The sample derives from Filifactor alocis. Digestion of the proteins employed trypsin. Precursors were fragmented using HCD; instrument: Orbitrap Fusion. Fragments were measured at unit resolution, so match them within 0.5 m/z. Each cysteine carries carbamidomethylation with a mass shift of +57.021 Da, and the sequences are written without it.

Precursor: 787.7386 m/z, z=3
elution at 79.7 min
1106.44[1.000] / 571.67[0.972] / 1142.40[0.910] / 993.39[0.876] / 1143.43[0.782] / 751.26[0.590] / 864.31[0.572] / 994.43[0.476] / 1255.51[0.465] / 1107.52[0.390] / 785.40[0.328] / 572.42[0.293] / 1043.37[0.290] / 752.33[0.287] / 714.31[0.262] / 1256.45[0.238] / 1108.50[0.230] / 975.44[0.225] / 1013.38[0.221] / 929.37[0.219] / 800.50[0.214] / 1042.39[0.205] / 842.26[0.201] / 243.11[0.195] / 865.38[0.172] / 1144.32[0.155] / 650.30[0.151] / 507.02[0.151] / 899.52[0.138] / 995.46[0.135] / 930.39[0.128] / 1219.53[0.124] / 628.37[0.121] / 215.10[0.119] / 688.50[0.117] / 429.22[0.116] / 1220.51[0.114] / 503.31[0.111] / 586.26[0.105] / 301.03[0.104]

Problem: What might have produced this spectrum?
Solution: VRESLEAGGNEIIELTM(+15.99)DQLK
Probability correct: 99%
Close rivals: n/a

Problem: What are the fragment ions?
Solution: 243.11 y2-NH3 | 503.31 y4 | 507.02 b10++ | 571.67 b11++ | 628.37 b12++ | 650.30 y5 | 714.31 b6 | 751.26 y6 | 752.33 y6 isotope | 785.40 b7 | 842.26 b8 | 864.31 y7 | 865.38 y7 isotope | 975.44 y8-H2O | 993.39 y8 | 994.43 y8 isotope | 1013.38 b10 | 1042.39 b19-H2O++ | 1106.44 y9 | 1107.52 y9 isotope | 1142.40 b11 | 1143.43 b11 isotope | 1219.53 y10 | 1220.51 y10 isotope | 1255.51 b12 | 1256.45 b12 isotope

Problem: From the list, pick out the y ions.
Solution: y4, y5, y6, y7, y8, y9 and y10.

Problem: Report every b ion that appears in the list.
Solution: b6, b7, b8, b10, b11 and b12.